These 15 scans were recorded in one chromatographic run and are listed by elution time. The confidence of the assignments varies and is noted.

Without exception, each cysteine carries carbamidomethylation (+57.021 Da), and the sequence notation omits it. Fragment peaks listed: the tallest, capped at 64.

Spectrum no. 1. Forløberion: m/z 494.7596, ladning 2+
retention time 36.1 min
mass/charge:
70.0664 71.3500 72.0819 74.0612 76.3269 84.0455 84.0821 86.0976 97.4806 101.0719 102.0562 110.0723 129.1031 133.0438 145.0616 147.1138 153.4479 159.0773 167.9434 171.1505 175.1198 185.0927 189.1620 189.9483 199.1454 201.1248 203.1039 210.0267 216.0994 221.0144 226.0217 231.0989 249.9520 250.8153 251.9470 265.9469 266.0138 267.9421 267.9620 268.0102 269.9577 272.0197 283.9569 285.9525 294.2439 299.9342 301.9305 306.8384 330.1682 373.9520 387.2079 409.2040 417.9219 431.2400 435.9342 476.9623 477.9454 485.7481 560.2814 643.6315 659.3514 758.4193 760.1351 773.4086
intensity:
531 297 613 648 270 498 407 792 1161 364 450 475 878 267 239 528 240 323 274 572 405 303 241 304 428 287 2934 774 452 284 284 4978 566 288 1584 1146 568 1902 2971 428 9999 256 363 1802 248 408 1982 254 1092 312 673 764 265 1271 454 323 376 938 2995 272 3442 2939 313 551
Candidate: TEVVEAANR - 0.99
Precursor mass error: +6.2 ppm
Share of listed intensity explained: 35%
Order not fixed by the main ion series: T1-E2, A6-N8
Fragment annotation:
175.12 → y1
431.24 → y4
560.28 → y5
659.35 → y6
758.42 → y7
231.10 → b2
330.17 → b3
74.06 → a1
203.10 → a2
72.08 → imm(V)
84.05 → imm(E-H2O)
102.06 → imm(E)

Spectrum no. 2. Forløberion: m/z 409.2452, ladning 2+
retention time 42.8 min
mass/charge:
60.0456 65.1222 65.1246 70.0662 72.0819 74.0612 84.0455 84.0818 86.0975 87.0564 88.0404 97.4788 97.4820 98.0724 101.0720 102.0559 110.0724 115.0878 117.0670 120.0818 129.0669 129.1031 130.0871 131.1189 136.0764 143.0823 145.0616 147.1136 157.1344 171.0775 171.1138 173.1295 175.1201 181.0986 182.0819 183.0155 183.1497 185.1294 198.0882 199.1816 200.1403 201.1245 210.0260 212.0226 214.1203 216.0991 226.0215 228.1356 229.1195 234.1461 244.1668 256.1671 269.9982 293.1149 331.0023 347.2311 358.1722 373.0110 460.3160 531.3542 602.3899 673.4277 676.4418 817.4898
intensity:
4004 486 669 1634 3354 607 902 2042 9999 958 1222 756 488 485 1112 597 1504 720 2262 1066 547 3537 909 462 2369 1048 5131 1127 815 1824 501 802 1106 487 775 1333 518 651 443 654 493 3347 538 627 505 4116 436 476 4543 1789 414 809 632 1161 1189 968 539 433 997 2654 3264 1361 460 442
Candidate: SGAAAIISK - 0.99
Precursor mass error: +6.5 ppm
Share of listed intensity explained: 60%
Order not fixed by the main ion series: S1-G2
Fragment annotation:
147.11 → y1
234.15 → y2
347.23 → y3
460.32 → y4
531.35 → y5
602.39 → y6
673.43 → y7
145.06 → b2
216.10 → b3
358.17 → b5
129.10 → y1-H2O
130.09 → y1-NH3
198.09 → b3-H2O
60.05 → a1
117.07 → a2
101.07 → int(GA-CO)
115.09 → int(AA-CO)
129.07 → int(GA)
143.08 → int(AA)
157.13 → int(AI-CO)
173.13 → int(IS-CO)
185.13 → int(AI)
201.12 → int(IS)
214.12 → int(AAA)
256.17 → int(AAI)
84.08 → imm(K-NH3)
86.10 → imm(L/I)

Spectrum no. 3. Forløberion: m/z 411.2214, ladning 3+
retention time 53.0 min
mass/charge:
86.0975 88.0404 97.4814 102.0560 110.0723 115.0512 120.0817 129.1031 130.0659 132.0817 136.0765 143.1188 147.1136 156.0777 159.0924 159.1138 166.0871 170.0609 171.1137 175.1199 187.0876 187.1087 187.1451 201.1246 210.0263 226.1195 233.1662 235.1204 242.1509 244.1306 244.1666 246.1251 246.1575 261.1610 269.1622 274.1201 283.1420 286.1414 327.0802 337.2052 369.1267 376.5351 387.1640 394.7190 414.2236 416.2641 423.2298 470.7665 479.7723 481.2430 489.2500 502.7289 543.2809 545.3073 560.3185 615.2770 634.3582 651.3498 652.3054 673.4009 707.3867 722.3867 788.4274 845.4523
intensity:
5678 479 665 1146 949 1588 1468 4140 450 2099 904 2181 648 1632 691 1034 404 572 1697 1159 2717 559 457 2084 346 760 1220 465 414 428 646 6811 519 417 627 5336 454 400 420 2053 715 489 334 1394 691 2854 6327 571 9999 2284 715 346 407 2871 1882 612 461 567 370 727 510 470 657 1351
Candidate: SWIGDKEGIAR - 0.99
Precursor mass error: +5.4 ppm
Share of listed intensity explained: 60%
Order not fixed by the main ion series: S1-W2, G8-I9
Fragment annotation:
175.12 → y1
246.16 → y2
416.26 → y4
545.31 → y5
673.40 → y6
337.21 → y6^2
788.43 → y7
394.72 → y7^2
845.45 → y8
423.23 → y8^2
479.77 → y9^2
274.12 → b2
414.22 → y8-H2O^2
470.77 → y9-H2O^2
246.13 → a2
143.12 → int(IG-CO)
171.11 → int(IG)
242.15 → int(GIA)
244.13 → int(DK)
286.14 → int(IGD)
86.10 → imm(L/I)
88.04 → imm(D)
102.06 → imm(E)
159.09 → imm(W)

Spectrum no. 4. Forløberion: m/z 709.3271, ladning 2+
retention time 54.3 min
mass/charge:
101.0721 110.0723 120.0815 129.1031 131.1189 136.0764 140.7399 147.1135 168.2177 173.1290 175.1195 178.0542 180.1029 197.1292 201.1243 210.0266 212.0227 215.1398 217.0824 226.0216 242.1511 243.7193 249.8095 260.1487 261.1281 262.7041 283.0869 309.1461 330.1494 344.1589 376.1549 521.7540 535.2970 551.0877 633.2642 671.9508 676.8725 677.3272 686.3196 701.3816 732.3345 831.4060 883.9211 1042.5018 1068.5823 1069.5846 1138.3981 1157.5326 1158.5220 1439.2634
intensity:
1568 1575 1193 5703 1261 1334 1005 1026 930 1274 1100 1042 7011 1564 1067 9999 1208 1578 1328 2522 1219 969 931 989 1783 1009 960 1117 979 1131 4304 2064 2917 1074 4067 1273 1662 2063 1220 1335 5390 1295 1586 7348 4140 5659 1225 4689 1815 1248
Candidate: IM[Oxidation]DPNVVGQEHY - 0.75
Fragment annotation:
633.26 → y5
732.33 → y6
831.41 → y7
1042.50 → y9
521.75 → y9^2
1157.53 → y10
261.13 → b2
376.15 → b3
686.32 → b6
197.13 → b2-CH4SO
677.33 → prec-CH4SO^2
101.07 → imm(Q)
110.07 → imm(H)
136.08 → imm(Y)

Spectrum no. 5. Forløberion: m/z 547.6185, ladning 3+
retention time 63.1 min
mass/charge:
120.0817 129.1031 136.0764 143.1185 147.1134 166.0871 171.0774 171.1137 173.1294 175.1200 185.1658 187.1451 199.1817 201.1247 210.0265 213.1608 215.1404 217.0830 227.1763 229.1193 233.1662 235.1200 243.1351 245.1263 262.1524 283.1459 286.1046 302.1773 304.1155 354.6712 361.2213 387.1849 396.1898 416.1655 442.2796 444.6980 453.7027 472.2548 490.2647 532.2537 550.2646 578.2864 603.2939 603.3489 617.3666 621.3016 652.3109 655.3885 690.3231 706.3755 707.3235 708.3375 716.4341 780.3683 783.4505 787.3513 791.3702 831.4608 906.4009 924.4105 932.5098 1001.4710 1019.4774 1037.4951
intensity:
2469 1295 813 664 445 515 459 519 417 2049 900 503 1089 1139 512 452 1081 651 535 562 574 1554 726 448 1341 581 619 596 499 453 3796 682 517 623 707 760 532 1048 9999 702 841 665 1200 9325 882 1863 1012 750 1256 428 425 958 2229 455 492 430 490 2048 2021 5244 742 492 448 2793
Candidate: HPLDSASTDLLEVSR as its M+1 isotope - 0.99
Share of listed intensity explained: 76%
Order not fixed by the main ion series: H1-P2, L3-S5
Fragment annotation:
175.12 → y1
262.15 → y2
361.22 → y3
490.26 → y4
603.35 → y5
302.18 → y5^2
716.43 → y6
831.46 → y7
932.51 → y8
235.12 → b2
550.26 → b5
621.30 → b6
708.34 → b7
354.67 → b7^2
924.41 → b9
1037.50 → b10
245.13 → y2-NH3
472.25 → y4-H2O
532.25 → b5-H2O
603.29 → b6-H2O
690.32 → b7-H2O
791.37 → b8-H2O
396.19 → b8-H2O^2
906.40 → b9-H2O
453.70 → b9-H2O^2
1019.48 → b10-H2O
199.18 → int(LL-CO)
201.12 → int(LD-CO)
215.14 → int(LE-CO)
217.08 → int(TD)
227.18 → int(LL)
229.12 → int(LD)
243.14 → int(LE)
286.10 → int(STD-H2O)
304.12 → int(STD)

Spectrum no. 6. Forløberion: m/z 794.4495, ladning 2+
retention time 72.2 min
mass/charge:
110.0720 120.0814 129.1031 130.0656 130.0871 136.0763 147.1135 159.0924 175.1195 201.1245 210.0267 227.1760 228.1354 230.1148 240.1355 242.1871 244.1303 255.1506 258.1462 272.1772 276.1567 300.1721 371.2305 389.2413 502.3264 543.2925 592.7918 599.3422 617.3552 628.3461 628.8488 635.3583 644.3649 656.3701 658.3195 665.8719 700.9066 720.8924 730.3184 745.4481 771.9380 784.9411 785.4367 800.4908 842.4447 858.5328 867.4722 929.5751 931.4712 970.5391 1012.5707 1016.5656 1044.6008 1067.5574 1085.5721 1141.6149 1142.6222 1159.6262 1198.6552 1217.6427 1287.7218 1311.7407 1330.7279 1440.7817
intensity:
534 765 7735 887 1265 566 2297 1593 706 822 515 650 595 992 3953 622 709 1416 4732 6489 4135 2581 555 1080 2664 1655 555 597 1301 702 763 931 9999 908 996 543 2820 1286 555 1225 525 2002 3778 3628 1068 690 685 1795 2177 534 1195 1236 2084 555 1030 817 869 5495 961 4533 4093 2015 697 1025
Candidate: WLKDDALKDLIEK as its M+1 isotope - 0.99
Share of listed intensity explained: 75%
Order not fixed by the main ion series: none
Fragment annotation:
147.11 → y1
276.16 → y2
389.24 → y3
502.33 → y4
617.36 → y5
745.45 → y6
858.53 → y7
929.58 → y8
1044.60 → y9
1159.63 → y10
1287.72 → y11
644.36 → y11^2
700.91 → y12^2
300.17 → b2
543.29 → b4
658.32 → b5
842.44 → b7
970.54 → b8
1085.57 → b9
1198.66 → b10
1311.74 → b11
656.37 → b11^2
1440.78 → b12
720.89 → b12^2
129.10 → y1-H2O
130.09 → y1-NH3
258.15 → y2-H2O
371.23 → y3-H2O
599.34 → y5-H2O
1141.61 → y10-H2O
635.36 → y11-H2O^2
1067.56 → b9-H2O
272.18 → a2
784.94 → prec-H2O^2
785.44 → prec-NH3^2
227.18 → int(LI)
242.19 → int(LK)
244.13 → int(KD)
159.09 → imm(W)
1142.62 → y10-H2O+i

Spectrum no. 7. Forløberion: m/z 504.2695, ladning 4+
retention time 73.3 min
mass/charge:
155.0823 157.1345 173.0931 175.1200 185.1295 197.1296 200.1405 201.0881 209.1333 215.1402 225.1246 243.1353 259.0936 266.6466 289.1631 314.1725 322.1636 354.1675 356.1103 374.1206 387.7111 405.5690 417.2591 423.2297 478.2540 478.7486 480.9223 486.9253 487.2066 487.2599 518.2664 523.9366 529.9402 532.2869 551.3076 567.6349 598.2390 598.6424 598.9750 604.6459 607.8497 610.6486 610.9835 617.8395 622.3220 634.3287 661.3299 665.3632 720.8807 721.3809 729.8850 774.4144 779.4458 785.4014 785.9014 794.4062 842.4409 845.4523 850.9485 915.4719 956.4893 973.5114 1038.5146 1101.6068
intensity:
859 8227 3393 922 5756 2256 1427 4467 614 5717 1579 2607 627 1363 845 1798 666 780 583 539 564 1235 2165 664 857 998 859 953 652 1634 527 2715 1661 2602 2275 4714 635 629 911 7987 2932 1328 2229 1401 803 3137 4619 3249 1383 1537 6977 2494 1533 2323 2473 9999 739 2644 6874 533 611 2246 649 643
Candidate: VDAAIESQGPISADLEKNR as its M+1 isotope - 0.45
Fragment annotation:
175.12 → y1
289.16 → y2
417.26 → y3
209.13 → y3^2
774.41 → y6
387.71 → y6^2
845.45 → y7
423.23 → y7^2

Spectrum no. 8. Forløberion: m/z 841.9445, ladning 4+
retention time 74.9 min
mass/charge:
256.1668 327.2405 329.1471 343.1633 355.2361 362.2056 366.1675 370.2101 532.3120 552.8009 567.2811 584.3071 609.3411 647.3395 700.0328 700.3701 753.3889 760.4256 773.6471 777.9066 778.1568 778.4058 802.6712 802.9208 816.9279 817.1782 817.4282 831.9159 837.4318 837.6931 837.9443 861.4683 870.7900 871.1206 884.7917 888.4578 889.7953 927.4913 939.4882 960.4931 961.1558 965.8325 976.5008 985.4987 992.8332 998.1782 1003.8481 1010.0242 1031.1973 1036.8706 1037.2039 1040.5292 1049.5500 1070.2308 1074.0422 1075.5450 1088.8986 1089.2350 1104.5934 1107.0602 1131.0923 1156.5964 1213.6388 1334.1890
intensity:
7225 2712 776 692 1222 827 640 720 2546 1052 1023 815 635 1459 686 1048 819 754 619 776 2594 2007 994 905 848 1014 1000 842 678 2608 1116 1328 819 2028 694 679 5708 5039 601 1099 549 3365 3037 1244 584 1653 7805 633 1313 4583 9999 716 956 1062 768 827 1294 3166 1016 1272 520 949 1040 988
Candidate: VGVVNDLGGQLVDKGHINSDEIKDTIDGLNTK as its M+1 isotope - 0.99
Share of listed intensity explained: 85%
Order not fixed by the main ion series: G9-Q10, G15-H16, N18-E21, G28-L29, N30-K32
Fragment annotation:
362.21 → y3
532.31 → y5
647.34 → y6
760.43 → y7
861.47 → y8
976.50 → y9
1104.59 → y10
552.80 → y10^2
609.34 → y11^2
831.92 → y15^2
888.46 → y16^2
985.50 → y18^2
1049.55 → y19^2
700.03 → y19^3
1107.06 → y20^2
1156.60 → y21^2
870.79 → y24^3
1334.19 → y25^2
889.80 → y25^3
927.49 → y26^3
965.83 → y27^3
1003.85 → y28^3
1036.87 → y29^3
777.91 → y29^4
802.67 → y30^4
1088.90 → y31^3
816.93 → y31^4
256.17 → b3
355.24 → b4
584.31 → b6
939.49 → b10
1074.04 → b21^2
567.28 → b6-NH3
327.24 → a4
837.43 → prec-NH3^4
329.15 → int(VND)
343.16 → int(NDL)
370.21 → int(GVVN)
700.37 → y19^3+i
778.16 → y29^4+i
778.41 → y29^4+2i
802.92 → y30^4+i
817.18 → y31^4+i
817.43 → y31^4+2i
871.12 → y24^3+i
1037.20 → y29^3+i
1089.24 → y31^3+i

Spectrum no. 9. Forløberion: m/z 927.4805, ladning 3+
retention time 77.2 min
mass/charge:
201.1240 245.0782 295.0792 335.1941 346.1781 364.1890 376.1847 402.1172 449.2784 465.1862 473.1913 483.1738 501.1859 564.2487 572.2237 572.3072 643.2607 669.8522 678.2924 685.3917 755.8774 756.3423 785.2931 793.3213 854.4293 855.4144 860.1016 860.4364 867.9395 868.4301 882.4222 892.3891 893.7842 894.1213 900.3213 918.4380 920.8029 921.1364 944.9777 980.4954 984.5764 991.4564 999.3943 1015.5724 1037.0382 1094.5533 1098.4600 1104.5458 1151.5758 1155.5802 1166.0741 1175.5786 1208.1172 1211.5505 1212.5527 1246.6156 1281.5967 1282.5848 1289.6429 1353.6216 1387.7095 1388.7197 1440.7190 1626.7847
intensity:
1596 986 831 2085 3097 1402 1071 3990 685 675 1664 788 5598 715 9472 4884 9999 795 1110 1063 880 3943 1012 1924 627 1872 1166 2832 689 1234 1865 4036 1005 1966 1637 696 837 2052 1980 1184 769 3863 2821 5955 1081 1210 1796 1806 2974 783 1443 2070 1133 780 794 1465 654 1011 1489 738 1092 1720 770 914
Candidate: VTYINDLAHQLGDEGHPDIELISTK as its M+2 isotope - 0.99
Share of listed intensity explained: 35%
Order not fixed by the main ion series: H9-Q10, G12-D13, E14-G15, P17-L21, S23-K25
Fragment annotation:
335.19 → y3
1015.57 → y9
669.85 → y12^2
755.88 → y14^2
944.98 → y17^2
980.50 → y18^2
1037.04 → y19^2
1094.55 → y20^2
1151.58 → y21^2
1208.12 → y22^2
1289.64 → y23^2
860.10 → y23^3
893.78 → y24^3
201.12 → b2
364.19 → b3
1155.58 → b10
1440.72 → b13
1626.78 → b15
882.42 → b16^2
1166.07 → b21^2
867.94 → y16-NH3^2
346.18 → b3-H2O
920.80 → prec-H2O^3
921.14 → prec-NH3^3
860.44 → y23^3+i
894.12 → y24^3+i

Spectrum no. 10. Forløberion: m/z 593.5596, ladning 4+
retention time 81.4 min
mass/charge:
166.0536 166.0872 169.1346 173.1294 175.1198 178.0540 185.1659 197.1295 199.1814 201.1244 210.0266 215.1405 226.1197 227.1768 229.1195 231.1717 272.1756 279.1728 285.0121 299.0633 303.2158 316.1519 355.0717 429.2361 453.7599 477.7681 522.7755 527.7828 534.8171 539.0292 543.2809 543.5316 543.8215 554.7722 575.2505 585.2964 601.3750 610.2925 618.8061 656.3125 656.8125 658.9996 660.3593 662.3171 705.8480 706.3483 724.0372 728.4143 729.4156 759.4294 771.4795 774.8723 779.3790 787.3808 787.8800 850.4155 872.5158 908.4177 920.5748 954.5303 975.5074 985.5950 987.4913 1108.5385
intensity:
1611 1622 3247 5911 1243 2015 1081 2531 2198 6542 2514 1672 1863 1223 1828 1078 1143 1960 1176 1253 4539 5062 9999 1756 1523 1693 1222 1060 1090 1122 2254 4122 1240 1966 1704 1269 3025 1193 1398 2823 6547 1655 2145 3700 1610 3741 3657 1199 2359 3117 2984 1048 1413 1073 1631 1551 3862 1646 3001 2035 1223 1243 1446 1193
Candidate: LSPVFKDFLSQSLEM[Oxidation]DVDKR as its M+1 isotope - 0.90
Share of listed intensity explained: 29%
Order not fixed by the main ion series: L1-S2, P3-V4, F5-L9, S12-L13, M15-D18
Fragment annotation:
175.12 → y1
303.22 → y2
779.38 → y6
908.42 → y7
1108.54 → y9
554.77 → y9^2
618.81 → y10^2
662.32 → y11^2
987.49 → y16^2
724.04 → y18^3
543.28 → y18^4
201.12 → b2
522.78 → y9-CH4SO^2
610.29 → y10-NH3^2
173.13 → a2
543.53 → y18^4+i

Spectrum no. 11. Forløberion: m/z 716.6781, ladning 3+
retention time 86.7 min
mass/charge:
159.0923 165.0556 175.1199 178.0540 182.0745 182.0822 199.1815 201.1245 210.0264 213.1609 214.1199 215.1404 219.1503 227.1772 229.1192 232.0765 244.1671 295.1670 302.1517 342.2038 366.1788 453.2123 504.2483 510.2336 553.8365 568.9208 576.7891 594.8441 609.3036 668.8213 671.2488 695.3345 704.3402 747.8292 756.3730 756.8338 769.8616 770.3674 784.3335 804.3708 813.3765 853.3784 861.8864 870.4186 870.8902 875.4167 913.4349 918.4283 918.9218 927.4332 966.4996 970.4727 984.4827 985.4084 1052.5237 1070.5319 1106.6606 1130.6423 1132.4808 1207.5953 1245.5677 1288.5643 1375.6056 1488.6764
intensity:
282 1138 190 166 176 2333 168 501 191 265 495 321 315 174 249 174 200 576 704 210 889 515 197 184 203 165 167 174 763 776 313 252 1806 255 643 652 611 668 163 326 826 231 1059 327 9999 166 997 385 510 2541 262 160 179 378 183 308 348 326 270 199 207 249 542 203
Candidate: DLHSGVFGGTVHEAMSDLIY - 0.99
Precursor mass error: +6.1 ppm
Share of listed intensity explained: 71%
Order not fixed by the main ion series: D1-L2, T10-V11
Fragment annotation:
182.08 → y1
295.17 → y2
770.37 → y14^2
229.12 → b2
366.18 → b3
453.21 → b4
510.23 → b5
609.30 → b6
756.37 → b7
870.42 → b9
1070.53 → b11
1207.60 → b12
668.82 → b13^2
704.34 → b14^2
769.86 → b15^2
813.38 → b16^2
870.89 → b17^2
927.43 → b18^2
1052.52 → b11-H2O
695.33 → b14-H2O^2
804.37 → b16-H2O^2
861.89 → b17-H2O^2
918.43 → b18-H2O^2
201.12 → a2
199.18 → int(LI-CO)
227.18 → int(LI)
342.20 → int(DLI)
918.92 → b18-H2O^2+i

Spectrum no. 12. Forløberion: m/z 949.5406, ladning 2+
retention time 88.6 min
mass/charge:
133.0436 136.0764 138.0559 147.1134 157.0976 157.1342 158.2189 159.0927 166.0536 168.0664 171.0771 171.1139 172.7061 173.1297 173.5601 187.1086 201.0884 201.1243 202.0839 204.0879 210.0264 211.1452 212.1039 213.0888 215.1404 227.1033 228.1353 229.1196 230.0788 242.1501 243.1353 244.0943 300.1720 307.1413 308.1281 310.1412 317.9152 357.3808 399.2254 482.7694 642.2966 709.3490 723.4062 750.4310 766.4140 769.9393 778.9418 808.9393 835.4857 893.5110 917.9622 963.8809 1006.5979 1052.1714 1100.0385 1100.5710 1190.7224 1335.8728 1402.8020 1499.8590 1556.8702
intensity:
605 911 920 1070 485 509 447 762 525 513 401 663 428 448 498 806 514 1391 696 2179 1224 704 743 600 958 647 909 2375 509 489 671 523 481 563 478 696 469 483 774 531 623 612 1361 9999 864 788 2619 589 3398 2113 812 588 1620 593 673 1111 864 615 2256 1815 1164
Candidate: VELGPPDAILGITEAFKK - 0.99
Precursor mass error: +5.6 ppm
Share of listed intensity explained: 58%
Order not fixed by the main ion series: V1-E2, P6-D7, A8-I9, G11-I12, T13-K17
Fragment annotation:
147.11 → y1
723.41 → y6
893.51 → y8
1006.60 → y9
1190.72 → y11
1402.80 → y13
1499.86 → y14
750.43 → y14^2
1556.87 → y15
778.94 → y15^2
835.49 → y16^2
229.12 → b2
399.23 → b4
769.94 → y15-H2O^2
201.12 → a2
171.11 → int(LG)
201.09 → int(EA)
213.09 → int(PD)
215.14 → int(IT)
243.14 → int(EL)
310.14 → int(PPD)

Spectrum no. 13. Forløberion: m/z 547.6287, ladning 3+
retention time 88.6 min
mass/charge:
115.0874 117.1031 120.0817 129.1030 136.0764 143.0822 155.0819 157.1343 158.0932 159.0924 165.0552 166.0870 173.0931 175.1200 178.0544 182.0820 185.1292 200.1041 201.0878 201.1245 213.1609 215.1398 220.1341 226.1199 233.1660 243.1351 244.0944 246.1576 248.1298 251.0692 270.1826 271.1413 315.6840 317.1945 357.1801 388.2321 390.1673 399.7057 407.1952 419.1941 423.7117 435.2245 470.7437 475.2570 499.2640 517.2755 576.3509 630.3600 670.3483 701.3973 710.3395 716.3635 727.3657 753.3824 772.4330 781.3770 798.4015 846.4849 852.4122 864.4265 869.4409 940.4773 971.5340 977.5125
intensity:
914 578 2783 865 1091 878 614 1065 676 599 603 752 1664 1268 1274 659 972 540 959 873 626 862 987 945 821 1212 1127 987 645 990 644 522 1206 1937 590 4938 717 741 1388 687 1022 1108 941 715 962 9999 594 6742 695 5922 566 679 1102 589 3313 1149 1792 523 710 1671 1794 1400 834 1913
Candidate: AENELLGAAAAIEAAAR - 0.99
Precursor mass error: +6.9 ppm
Share of listed intensity explained: 67%
Order not fixed by the main ion series: A1-E2, N3-L6
Fragment annotation:
175.12 → y1
246.16 → y2
317.19 → y3
388.23 → y4
517.28 → y5
630.36 → y6
315.68 → y6^2
701.40 → y7
772.43 → y8
971.53 → y11
201.09 → b2
670.35 → b6
727.37 → b7
798.40 → b8
869.44 → b9
940.48 → b10
158.09 → y1-NH3
499.26 → y5-H2O
710.34 → b7-NH3
781.38 → b8-NH3
852.41 → b9-NH3
173.09 → a2
115.09 → int(AA-CO)
143.08 → int(AA)
157.13 → int(AI-CO)
185.13 → int(AI)
200.10 → int(GAA)
215.14 → int(EL-CO)
243.14 → int(EL)
244.09 → int(EN)
271.14 → int(GAAA)
357.18 → int(NEL)

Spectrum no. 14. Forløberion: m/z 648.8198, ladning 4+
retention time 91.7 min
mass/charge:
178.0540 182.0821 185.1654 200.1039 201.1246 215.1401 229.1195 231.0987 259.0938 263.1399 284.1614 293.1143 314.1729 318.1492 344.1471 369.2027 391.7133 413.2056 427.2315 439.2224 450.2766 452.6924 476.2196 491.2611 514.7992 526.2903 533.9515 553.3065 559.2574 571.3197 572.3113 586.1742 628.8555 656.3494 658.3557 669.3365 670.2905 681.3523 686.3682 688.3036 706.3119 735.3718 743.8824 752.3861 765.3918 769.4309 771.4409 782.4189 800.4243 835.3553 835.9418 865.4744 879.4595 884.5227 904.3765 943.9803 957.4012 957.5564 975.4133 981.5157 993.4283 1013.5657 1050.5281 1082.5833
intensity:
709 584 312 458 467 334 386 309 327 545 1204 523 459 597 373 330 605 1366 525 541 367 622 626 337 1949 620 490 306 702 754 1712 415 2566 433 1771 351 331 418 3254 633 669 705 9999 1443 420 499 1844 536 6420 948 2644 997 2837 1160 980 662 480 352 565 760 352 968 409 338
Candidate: AVM[Oxidation]GTTEESAIDDLDEILNIRDR - 0.99
Precursor mass error: +4.5 ppm
Share of listed intensity explained: 64%
Order not fixed by the main ion series: A1-M3, G4-T5, T6-E7, I17-R23
Fragment annotation:
450.28 → y7^2
514.80 → y8^2
572.31 → y9^2
628.86 → y10^2
686.37 → y11^2
743.88 → y12^2
800.42 → y13^2
533.95 → y13^3
835.94 → y14^2
879.46 → y15^2
943.98 → y16^2
318.15 → b3
476.22 → b5
706.31 → b7
835.36 → b8
993.43 → b10
656.35 → y5-NH3
769.43 → y6-NH3
735.37 → y12-NH3^2
559.26 → b6-H2O
688.30 → b7-H2O
904.38 → b9-H2O
975.41 → b10-H2O
201.12 → int(ID-CO)
229.12 → int(ID)
231.10 → int(TE)
259.09 → int(EE)
344.15 → int(IDD)

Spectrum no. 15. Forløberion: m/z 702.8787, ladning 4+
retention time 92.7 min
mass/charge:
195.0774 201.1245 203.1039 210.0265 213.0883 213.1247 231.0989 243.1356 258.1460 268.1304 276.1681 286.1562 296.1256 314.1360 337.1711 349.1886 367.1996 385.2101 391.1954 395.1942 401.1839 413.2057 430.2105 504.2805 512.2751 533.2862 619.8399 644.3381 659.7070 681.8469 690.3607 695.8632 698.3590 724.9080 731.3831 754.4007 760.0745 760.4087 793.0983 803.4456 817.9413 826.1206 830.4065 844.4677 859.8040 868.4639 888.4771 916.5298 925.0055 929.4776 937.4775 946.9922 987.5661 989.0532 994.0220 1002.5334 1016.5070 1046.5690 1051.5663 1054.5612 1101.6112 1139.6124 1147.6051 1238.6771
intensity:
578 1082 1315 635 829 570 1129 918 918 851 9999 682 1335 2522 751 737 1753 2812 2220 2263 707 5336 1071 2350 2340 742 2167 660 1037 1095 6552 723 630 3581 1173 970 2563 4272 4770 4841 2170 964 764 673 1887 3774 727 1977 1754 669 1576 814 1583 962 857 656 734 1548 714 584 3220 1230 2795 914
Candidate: ETTVVWDKLTGEPLHNAIIWLDTR as its M+1 isotope - 0.99
Share of listed intensity explained: 76%
Order not fixed by the main ion series: E1-T2, G11-E12, P13-L14, T23-R24
Fragment annotation:
276.17 → y2
391.20 → y3
504.28 → y4
690.36 → y5
803.45 → y6
916.53 → y7
987.57 → y8
1101.61 → y9
1238.68 → y10
619.84 → y10^2
724.91 → y12^2
817.94 → y14^2
868.46 → y15^2
925.01 → y16^2
989.05 → y17^2
659.71 → y17^3
1046.57 → y18^2
1139.61 → y19^2
760.07 → y19^3
793.10 → y20^3
826.12 → y21^3
859.80 → y22^3
231.10 → b2
337.17 → y5-NH3^2
213.09 → b2-H2O
314.14 → b3-H2O
413.21 → b4-H2O
512.28 → b5-H2O
1054.56 → b9-H2O
937.48 → b17-H2O^2
994.02 → b18-H2O^2
203.10 → a2
201.12 → int(TV)
286.16 → int(VW)
401.18 → int(VWD)
430.21 → int(WDK)
533.29 → int(PLHNA)
760.41 → y19^3+i

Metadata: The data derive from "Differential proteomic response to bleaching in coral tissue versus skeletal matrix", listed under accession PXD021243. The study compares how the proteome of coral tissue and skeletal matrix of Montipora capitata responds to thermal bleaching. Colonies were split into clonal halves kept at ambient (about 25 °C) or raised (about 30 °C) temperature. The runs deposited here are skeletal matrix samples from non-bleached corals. Conditions of this sample: organism: Montipora capitata; material: skeletal matrix; treatment: non-bleached. The peptides result from digestion with trypsin. Recorded with HCD fragmentation (instrument: Q Exactive).